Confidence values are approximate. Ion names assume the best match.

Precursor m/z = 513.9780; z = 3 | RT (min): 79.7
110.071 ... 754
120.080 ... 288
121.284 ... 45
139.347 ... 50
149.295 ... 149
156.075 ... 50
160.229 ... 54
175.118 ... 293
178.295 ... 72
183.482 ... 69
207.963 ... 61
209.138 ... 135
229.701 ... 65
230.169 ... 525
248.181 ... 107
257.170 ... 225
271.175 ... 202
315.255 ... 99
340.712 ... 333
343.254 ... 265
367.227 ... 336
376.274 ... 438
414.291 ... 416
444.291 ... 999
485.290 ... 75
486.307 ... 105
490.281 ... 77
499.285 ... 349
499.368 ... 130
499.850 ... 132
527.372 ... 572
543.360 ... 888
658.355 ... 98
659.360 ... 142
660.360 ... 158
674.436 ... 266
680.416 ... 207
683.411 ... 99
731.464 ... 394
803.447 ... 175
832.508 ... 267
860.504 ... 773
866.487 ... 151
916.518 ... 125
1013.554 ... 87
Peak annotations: {"y1 +R": 175.118, "y4 +GVL": 444.291, "y5 +V": 543.360, "y6 +H": 680.416, "y6^2": 340.712, "y8 +GE": 866.487, "y9 +F": 1013.554, "b1 +(tmt)-L": 343.254, "b2 +A": 414.291, "b3 +L": 527.372, "b4 +F": 674.436, "b5 +G": 731.464, "b6 +E": 860.504, "b7^2 +H": 499.285, "b11^2": 683.411, "y2-17": 271.175, "b7-18^2": 490.281, "a1": 315.255, "a6": 832.508, "imm. H": 110.071, "imm. F": 120.080, "intact tag": 230.169}
Suggested sequence: (tmt)-LALFGEHVGVLR 99%
Modifications: a TMT 6/10/11-plex tag on the N-terminus | Monoisotopic mass: 1538.9136 Da | Backbone bonds with an ion: 9 of 11 | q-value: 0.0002 | Source protein: RNA polymerase II-associated protein 1 (Rpap1, Q80TE0) | Residues: 1262-1273 | Precursor neutral mass: 1538.912 Da

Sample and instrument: The study covers Homo sapiens and Mus musculus. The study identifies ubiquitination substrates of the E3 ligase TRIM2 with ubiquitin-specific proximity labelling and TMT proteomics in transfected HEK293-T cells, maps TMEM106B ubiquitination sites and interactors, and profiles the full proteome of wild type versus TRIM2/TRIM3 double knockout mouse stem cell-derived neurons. Recorded for this sample: method: TMT isobaric labelling, high pH reversed-phase fractionation, nanoLC-MS/MS DDA; fraction: fraction 7. Digestion of the proteins employed trypsin. How were the ions fragmented? By HCD.